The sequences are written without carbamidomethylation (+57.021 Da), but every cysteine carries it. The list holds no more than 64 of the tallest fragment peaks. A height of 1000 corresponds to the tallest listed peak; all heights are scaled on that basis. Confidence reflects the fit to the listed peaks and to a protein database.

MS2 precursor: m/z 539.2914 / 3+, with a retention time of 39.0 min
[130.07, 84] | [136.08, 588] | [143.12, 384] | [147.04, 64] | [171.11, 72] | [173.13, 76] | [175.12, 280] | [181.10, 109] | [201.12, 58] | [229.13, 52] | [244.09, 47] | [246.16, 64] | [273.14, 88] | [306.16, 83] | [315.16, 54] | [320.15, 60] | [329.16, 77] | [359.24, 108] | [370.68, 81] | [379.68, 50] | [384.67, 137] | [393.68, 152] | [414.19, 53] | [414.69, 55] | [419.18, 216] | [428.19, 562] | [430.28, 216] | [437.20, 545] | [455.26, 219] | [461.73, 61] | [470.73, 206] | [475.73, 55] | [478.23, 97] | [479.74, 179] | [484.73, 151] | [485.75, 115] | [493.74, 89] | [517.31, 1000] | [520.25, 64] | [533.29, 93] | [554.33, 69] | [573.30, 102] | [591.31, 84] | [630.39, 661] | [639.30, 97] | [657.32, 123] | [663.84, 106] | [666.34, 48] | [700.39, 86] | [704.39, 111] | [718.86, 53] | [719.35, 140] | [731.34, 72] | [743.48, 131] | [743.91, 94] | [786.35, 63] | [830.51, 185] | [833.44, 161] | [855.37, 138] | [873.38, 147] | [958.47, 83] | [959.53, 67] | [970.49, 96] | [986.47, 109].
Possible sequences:
1) ESFRHESILSALAR (confidence 0.99)
PTMs: none
Molecular formula: C70H114N22O22
Mass error: +2.8 ppm
Cleavages seen: 12 of 13
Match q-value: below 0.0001
From protein: 3-dehydroquinate dehydratase (aroD, Q0RS87)
Location: 86-99
Protein's organism: Frankia alni
Precursor neutral mass: 1614.852 Da
Annotation: y1 (175.12), y2 (246.16), y3 (359.24), y4 (430.28), y5 (517.31), y6 (630.39), y7 (743.48), y8 (830.51), y12^2+ (700.39), y13^2+ (743.91), b4 (520.25), b5 (657.32), b5^2+ (329.16), b6 (786.35), b6^2+ (393.68), b7 (873.38), b7^2+ (437.20), b8 (986.47), b8^2+ (493.74), y2-17 (229.13), b5-18 (639.30), b5-18^2+ (320.15), b6-18^2+ (384.67), b7-18 (855.37), b7-18^2+ (428.19), b8-18^2+ (484.73), a8 (958.47), p-18^3+ (533.29), internal-SI-28 (173.13), internal-SI (201.12)
Probably co-isolated: YQDQLHELISTDR, 3+, precursor 539.93. Ions: y4 (478.23), y5 (591.31), y6 (704.39), y7 (833.44), y8 (970.49)

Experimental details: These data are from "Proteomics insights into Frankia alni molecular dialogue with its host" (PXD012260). The sample comes from Frankia alni ACN14a. Experimental condition: strain: ACN14a. Digestion of the proteins employed trypsin. Acquisition was done on Q Exactive.